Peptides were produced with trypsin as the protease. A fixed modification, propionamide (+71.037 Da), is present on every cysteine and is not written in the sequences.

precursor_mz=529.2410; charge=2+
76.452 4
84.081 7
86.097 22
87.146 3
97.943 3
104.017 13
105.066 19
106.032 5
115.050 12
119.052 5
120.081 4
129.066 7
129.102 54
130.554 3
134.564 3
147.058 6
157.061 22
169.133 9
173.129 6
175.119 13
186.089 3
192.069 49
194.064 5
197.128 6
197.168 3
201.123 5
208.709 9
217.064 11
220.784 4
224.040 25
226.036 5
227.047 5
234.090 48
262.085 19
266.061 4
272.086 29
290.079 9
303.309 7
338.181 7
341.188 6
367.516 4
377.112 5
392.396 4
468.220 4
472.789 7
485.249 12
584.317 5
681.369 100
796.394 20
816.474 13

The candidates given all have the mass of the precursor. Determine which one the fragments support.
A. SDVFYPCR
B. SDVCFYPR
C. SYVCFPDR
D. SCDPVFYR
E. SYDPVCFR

D = SCDPVFYR. b and y ion matches: 1 for A, 1 for B, 1 for C, 9 for D and 1 for E.

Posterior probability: 99%
Annotated peaks: 120.081 Imm-F; 175.119 y1; 234.090 a2; 262.085 b2; 338.181 y2; 341.188 y5++; 377.112 b3; 468.220 y3-NH3; 485.249 y3; 584.317 y4; 681.369 y5; 796.394 y6